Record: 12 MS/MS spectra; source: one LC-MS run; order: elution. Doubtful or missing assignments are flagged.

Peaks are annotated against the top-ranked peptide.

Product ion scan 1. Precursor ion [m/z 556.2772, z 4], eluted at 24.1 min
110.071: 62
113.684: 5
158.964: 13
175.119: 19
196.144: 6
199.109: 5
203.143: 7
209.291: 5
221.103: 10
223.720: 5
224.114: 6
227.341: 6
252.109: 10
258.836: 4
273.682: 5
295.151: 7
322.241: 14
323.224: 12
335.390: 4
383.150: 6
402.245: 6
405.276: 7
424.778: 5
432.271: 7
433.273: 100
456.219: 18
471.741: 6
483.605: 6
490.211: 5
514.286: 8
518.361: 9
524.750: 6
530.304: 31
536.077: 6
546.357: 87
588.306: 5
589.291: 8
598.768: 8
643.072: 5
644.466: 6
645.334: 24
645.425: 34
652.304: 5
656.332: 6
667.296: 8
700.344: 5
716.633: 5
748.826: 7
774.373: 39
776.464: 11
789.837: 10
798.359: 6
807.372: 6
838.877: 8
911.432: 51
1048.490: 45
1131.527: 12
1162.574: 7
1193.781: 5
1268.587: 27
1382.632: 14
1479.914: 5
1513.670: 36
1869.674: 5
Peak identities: y1 175.119, y3 402.245, y4 530.304, y5 645.334, y6 774.373, y7 911.432, y7^2+ 456.219, y8 1048.490, y8^2+ 524.750, y13^2+ 838.877, b1 433.273, b2 546.357, b3 645.425, b4 776.464, b6^2+ 514.286, b8^2+ 656.332, y9-CH4SO 1131.527, y10-CH4SO 1268.587, y11-CH4SO 1382.632, y12-CH4SO 1513.670, a1 405.276, a2 518.361, internal NH-CO 224.114, internal NH 252.109, internal MNH 383.150, imm H 110.071
Proposed sequence: [TMTpro]-QLVMNHM[Oxidation]HHEDQQVR [98%]

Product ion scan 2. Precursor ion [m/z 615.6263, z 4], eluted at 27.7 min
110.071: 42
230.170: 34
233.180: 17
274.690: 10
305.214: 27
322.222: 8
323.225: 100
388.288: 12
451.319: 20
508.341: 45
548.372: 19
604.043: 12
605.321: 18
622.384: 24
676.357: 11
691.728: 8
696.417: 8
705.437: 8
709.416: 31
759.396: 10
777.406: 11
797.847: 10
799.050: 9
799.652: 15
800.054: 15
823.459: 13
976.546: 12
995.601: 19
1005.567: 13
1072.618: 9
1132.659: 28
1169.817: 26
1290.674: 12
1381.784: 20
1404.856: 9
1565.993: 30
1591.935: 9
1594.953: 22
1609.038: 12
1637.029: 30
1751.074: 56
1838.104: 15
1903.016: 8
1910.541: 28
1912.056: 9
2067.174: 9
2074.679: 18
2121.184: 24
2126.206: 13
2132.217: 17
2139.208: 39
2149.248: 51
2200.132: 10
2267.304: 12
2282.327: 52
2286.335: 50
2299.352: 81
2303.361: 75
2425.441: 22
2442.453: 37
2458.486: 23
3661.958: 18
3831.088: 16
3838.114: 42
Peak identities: y1 451.319, y2 508.341, y3 622.384, y4 709.416, y5 823.459, y11 1290.674, b2 1169.817, b7 1565.993, b8 1637.029, b9 1751.074, b10 1838.104, a8 1609.038, cleaved tag 305.214
Proposed sequence: [TMTpro]-K[TMTpro]K[TMTpro]PGAGNANSNGK[TMTpro] [99%]

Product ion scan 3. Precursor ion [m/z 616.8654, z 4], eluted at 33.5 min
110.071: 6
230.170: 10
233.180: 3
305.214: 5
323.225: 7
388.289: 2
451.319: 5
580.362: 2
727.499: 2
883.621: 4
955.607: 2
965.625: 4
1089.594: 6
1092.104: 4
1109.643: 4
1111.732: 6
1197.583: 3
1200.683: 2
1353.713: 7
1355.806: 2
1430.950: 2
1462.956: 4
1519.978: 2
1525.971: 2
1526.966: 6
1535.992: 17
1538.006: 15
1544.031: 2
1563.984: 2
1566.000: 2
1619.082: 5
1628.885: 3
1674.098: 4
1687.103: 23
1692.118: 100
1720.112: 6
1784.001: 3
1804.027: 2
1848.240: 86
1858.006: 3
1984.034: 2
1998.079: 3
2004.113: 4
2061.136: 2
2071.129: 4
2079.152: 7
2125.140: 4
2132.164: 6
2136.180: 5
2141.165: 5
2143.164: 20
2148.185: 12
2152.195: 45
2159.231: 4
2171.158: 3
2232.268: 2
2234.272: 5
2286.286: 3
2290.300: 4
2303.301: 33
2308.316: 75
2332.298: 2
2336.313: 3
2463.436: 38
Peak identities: y1 451.319, y2 580.362, y4 1111.732, y6 1355.806, b5 1109.643, b7 1353.713, cleaved tag 305.214
Proposed sequence: [TMTpro]-AEGK[TMTpro]DEDVK[TMTpro]EK[TMTpro] [90%]

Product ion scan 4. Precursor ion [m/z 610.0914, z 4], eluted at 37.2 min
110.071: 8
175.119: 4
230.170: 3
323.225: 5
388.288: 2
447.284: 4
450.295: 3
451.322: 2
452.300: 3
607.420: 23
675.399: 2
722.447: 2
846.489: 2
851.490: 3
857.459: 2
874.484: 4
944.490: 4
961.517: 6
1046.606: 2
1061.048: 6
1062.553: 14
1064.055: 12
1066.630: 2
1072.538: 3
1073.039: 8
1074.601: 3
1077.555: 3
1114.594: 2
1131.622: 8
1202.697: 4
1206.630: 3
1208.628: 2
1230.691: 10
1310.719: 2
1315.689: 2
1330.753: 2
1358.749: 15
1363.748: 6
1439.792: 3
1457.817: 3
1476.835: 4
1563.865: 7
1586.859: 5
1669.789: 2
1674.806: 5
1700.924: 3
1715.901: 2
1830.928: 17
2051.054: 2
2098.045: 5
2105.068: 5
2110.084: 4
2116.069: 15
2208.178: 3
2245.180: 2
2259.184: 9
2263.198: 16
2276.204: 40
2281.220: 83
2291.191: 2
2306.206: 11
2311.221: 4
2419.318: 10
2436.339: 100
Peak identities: y1 175.119, y2 607.420, y3 722.447, y4 851.490, y9 1363.748, y10 1476.835, y11 1563.865, y12 1700.924, b4 874.484, b5 961.517, b6 1074.601, b7 1131.622, b8 1230.691, b9 1358.749, b10 1457.817, b11 1586.859, b12 1715.901, b13 1830.928, b4-NH3 857.459, b5-NH3 944.490, b7-NH3 1114.594, a4 846.489, a6 1046.606, a8 1202.697, a9 1330.753, imm H 110.071
Proposed sequence: [TMTpro]-REFHSIGVQVEEDK[TMTpro]R [99%]

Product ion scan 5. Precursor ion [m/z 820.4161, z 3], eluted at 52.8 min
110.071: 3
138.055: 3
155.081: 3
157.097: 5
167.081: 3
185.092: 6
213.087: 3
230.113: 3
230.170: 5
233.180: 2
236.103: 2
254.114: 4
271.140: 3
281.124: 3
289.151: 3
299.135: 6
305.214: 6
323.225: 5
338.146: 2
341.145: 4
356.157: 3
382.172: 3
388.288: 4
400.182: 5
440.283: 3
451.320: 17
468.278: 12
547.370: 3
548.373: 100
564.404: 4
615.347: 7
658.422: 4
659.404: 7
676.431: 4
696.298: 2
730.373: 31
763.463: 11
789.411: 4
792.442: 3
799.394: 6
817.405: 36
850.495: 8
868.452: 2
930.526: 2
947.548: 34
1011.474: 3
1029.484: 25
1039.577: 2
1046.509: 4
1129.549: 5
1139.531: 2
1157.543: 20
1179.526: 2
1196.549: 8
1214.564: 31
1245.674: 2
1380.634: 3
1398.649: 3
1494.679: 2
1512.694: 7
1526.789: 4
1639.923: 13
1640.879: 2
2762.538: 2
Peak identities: y1 451.320, y2 548.373, y3 676.431, y4 763.463, y5 850.495, y6 947.548, y9 1245.674, b1 468.278, b2 615.347, b3 730.373, b4 817.405, b6 1029.484, b7 1157.543, b8 1214.564, b10 1398.649, b11 1512.694, y3-H2O 658.422, y3-NH3 659.404, y6-NH3 930.526, b4-H2O 799.394, b6-H2O 1011.474, b7-H2O 1139.531, b8-H2O 1196.549, b10-H2O 1380.634, b11-H2O 1494.679, a1 440.283, a4 789.411, a7 1129.549, internal GP 155.081, internal SP-CO 157.097, internal SP-H2O 167.081, internal SP 185.092, internal PD 213.087, internal PSN-H2O 281.124, internal PSN 299.135, internal PDQ 341.145, internal GPSN 356.157, internal PSSQ 400.182, cleaved tag 305.214
Proposed sequence: [TMTpro]-YFDSPDQGPSNPSSQPK[TMTpro] [99%]

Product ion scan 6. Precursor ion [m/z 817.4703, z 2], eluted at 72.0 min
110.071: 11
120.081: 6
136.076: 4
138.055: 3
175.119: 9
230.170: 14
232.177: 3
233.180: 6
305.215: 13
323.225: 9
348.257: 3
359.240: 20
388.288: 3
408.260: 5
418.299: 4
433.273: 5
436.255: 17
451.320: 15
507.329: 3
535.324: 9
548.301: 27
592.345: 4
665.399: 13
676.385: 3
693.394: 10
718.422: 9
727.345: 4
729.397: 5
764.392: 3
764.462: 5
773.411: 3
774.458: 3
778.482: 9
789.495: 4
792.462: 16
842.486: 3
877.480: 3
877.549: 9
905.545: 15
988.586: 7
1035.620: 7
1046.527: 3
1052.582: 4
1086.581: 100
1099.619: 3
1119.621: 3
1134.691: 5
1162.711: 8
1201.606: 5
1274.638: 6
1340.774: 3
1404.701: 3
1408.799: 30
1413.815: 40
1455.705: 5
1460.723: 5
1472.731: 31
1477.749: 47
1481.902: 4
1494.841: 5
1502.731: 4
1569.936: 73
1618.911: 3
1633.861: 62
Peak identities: y1 451.320, y3 729.397, y4 842.486, y7 1099.619, b1 436.255, b2 535.324, b3 592.345, b4 693.394, b5 792.462, b6 905.545, b7 1052.582, y4-CH4SO 778.482, y7-CH4SO 1035.620, y8-CH4SO 1134.691, b5-H2O 774.458, b7-CH4SO 988.586, b8-CH4SO 1119.621, a1 408.260, a2 507.329, a4 665.399, a5 764.462, a6 877.549, cleaved tag 305.215
Proposed sequence: [TMTpro]-MVGTVIM[Oxidation]MK[TMTpro] [85%]; alternatively [TMTpro]-MVGTVIMM[Oxidation]K[TMTpro] [5%]
Too few site-determining ions to place the modification firmly.
Probably mixed in: [TMTpro]-QDPQC[Carbamidomethyl]LLDLAR (2+), giving y1 175.119, y3 359.240, b2 548.301, b4 773.411, b6 1046.527, b8 1274.638

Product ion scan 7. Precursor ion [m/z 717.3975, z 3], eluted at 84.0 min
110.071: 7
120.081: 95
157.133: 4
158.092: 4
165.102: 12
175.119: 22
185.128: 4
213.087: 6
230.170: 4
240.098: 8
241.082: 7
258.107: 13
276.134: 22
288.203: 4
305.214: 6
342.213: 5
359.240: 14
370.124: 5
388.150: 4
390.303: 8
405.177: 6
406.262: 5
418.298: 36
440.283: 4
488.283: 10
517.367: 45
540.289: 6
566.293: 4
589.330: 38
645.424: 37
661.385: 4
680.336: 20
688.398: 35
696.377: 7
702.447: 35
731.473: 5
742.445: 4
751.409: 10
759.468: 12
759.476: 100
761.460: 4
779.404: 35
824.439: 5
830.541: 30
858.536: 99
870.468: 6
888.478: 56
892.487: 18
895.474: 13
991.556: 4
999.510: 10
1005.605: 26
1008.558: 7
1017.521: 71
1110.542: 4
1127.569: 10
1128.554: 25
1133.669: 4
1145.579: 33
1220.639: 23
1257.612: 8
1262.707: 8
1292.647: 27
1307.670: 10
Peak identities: y1 175.119, y2 288.203, y3 359.240, y4 488.283, y5 589.330, y6 688.398, y8 888.478, y9 1017.521, y10 1145.579, y11 1292.647, b1 418.298, b2 517.367, b3 645.424, b4 702.447, b5 759.468, b6 858.536, b7 1005.605, b8 1133.669, b9 1262.707, y1-NH3 158.092, y3-NH3 342.213, y8-H2O 870.468, y9-H2O 999.510, y10-H2O 1127.569, y10-NH3 1128.554, b5-NH3 742.445, a1 390.303, a5 731.473, a6 830.541, internal AL-CO 157.133, internal AL 185.128, internal QE-H2O 240.098, internal QE 258.107, internal FQ 276.134, internal FQE 405.177, imm F 120.081, cleaved tag 305.214
Proposed sequence: [TMTpro]-LVQGGVFQEEAVTEALR [99%]

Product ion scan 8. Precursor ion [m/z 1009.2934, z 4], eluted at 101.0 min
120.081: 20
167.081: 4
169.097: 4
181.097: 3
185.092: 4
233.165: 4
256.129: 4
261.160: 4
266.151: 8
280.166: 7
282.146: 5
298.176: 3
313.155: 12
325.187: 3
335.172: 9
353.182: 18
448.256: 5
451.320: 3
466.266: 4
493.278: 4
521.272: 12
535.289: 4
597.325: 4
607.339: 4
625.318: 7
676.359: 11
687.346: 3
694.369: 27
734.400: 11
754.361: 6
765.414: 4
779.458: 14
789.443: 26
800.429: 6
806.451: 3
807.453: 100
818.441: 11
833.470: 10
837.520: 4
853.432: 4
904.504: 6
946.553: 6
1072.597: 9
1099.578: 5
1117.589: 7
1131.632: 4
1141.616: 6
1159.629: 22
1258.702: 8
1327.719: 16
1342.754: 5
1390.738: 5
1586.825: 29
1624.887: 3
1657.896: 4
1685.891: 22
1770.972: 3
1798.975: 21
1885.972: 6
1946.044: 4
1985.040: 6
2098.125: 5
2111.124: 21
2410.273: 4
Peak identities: y2 313.155, y8 1258.702, y16 2111.124, y19 2410.273, b4 607.339, b5 694.369, b6 807.453, b7 904.504, b9 1072.597, b10 1159.629, b12 1327.719, b15 1624.887, b5-H2O 676.359, b6-H2O 789.443, b10-H2O 1141.616, a6 779.458, a10 1131.632, internal SP-H2O 167.081, internal PA 169.097, internal SP 185.092, internal IF-CO 233.165, internal PAS 256.129, internal IF 261.160, internal PPA 266.151, internal SLP-H2O 280.166, internal SLP 298.176, internal PPAS 353.182, internal PAPSL 466.266, internal PPASPA 521.272, internal PSLPTT 597.325, internal PPTITD 625.318, internal GK[TMTpro]ED 734.400, imm F 120.081
Proposed sequence: [TMTpro]-SGGTSLPPASPAPSLPTTPPTITDEVGK[TMTpro]EDVIFF [90%]

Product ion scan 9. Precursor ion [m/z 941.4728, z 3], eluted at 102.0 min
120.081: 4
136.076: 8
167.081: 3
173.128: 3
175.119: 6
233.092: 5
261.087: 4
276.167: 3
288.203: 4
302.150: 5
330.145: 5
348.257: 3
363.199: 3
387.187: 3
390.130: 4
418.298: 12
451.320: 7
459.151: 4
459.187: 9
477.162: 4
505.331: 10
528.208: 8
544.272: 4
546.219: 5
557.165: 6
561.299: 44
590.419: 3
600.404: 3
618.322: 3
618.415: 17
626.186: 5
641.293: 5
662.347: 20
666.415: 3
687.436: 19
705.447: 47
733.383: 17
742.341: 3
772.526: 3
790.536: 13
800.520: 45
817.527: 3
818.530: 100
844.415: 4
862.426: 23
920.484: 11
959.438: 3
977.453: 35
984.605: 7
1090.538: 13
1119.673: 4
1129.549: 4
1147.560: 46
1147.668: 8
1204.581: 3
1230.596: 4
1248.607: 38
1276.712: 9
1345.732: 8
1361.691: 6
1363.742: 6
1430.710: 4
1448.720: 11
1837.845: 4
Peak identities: y1 175.119, y2 288.203, b6 920.484, imm F 120.081, imm Y 136.076
Proposed sequence: [TMTpro]-GIC[Carbamidomethyl]VADPYEITVM[Oxidation]QDFFIDLR [55%]; alternatively [TMTpro]-VGDVEAERLSGSPAGRMDDVQSSR [5%]
Different peptides fit this precursor.

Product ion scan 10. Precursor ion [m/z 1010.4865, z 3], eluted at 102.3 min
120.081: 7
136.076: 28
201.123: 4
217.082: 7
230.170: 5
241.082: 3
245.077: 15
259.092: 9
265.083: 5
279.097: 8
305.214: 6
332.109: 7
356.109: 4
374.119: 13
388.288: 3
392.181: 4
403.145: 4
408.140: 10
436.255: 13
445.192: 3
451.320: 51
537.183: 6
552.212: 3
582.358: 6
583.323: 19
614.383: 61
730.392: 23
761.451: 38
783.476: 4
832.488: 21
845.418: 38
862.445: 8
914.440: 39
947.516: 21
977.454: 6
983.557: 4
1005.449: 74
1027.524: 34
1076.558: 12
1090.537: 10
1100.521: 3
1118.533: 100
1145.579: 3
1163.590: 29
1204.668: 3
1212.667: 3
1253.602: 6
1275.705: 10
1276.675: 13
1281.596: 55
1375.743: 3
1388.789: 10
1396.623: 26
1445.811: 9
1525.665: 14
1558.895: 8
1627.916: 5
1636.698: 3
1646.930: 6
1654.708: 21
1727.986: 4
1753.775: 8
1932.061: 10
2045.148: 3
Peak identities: y1 451.320, y2 614.383, y3 761.451, y4 832.488, y5 947.516, y6 1076.558, y7 1163.590, y8 1276.675, y9 1375.743, b1 436.255, b2 583.323, b3 730.392, b4 845.418, b5 1005.449, b6 1118.533, b7 1281.596, b8 1396.623, b9 1525.665, b10 1654.708, b11 1753.775, y7-H2O 1145.579, b6-H2O 1100.521, b10-H2O 1636.698, a5 977.454, a6 1090.537, a7 1253.602, internal IS 201.123, internal SE 217.082, internal EE-H2O 241.082, internal DE 245.077, internal EE 259.092, internal YD 279.097, internal SED 332.109, internal DEE-H2O 356.109, internal DEE 374.119, internal LYD 392.181, internal SEDA 403.145, internal YDE 408.140, internal ISED 445.192, internal YDEE 537.183, internal DC[Carbamidomethyl]LY 552.212, imm F 120.081, imm Y 136.076, cleaved tag 305.214
Proposed sequence: [TMTpro]-MFFDC[Carbamidomethyl]LYDEEVISEDAFYK[TMTpro] [99%]

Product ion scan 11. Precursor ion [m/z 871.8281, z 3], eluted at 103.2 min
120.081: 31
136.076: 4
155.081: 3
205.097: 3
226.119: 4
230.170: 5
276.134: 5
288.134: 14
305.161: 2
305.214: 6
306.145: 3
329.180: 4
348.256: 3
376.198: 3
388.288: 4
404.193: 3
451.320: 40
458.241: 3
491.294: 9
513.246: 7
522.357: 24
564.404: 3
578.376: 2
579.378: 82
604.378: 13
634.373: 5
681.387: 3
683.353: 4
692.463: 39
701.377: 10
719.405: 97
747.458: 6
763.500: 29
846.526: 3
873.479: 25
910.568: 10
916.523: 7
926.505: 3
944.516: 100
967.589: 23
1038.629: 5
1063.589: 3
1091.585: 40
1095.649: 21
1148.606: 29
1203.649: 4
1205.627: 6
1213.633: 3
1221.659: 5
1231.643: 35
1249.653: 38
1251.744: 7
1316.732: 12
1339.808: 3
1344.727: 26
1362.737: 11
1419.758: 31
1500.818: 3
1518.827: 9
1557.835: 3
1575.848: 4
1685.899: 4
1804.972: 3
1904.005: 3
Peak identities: y1 451.320, y2 522.357, y3 579.378, y4 692.463, y5 763.500, y6 910.568, y7 967.589, y8 1038.629, y9 1095.649, y11 1251.744, b1 491.294, b2 604.378, b3 719.405, b5 873.479, b6 944.516, b7 1091.585, b8 1148.606, b9 1249.653, b10 1362.737, b11 1419.758, b12 1518.827, b13 1575.848, b6-H2O 926.505, b9-H2O 1231.643, b10-H2O 1344.727, b12-H2O 1500.818, b13-H2O 1557.835, b15-H2O 1685.899, b17-H2O 1904.005, a6 916.523, a7 1063.589, a9 1221.659, internal PG 155.081, internal FG 205.097, internal PGA 226.119, internal GAF 276.134, internal FGT-H2O 288.134, internal FGT 306.145, internal GTLG 329.180, imm F 120.081, cleaved tag 305.214
Proposed sequence: [TMTpro]-WLDPGAFGTLGVGAGFALGAK[TMTpro] [99%]

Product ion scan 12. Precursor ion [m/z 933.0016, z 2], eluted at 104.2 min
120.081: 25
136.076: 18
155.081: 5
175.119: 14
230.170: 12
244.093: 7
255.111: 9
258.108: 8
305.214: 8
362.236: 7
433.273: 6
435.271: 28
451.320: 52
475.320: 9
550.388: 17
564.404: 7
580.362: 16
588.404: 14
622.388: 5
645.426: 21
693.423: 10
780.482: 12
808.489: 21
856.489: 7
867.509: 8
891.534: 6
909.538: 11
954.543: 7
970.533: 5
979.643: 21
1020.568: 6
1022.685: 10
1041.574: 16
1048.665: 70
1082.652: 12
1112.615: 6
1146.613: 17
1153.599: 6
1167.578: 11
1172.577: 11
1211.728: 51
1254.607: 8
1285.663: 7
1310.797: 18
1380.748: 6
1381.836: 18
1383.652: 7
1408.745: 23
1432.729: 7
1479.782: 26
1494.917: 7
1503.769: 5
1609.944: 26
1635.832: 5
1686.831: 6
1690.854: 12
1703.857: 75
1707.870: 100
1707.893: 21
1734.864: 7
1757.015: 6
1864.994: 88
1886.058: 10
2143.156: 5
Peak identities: y1 175.119, y3 435.271, y9 1172.577, y10 1285.663, y11 1432.729, y12 1503.769, b1 362.236, b2 433.273, b4 693.423, b5 856.489, b6 970.533, prec 1864.994, imm F 120.081, imm Y 136.076, cleaved tag 305.214
Proposed sequence: [TMTpro]-GAFIYNTLMDFIR [90%]

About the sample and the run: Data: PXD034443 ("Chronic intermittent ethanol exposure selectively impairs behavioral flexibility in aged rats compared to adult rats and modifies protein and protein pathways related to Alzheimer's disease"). Biological source: Rattus norvegicus. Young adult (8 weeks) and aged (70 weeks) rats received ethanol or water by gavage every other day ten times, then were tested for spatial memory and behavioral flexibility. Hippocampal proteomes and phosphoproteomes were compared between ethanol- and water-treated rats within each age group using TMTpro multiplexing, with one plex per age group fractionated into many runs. Recorded for this sample: material: hippocampus; time: young adult (8 weeks old at start); tmt mix: ethanol gavage and water gavage rats; fraction: 23. Peptides were produced with trypsin as the protease. Instrument for these spectra: Q Exactive HF.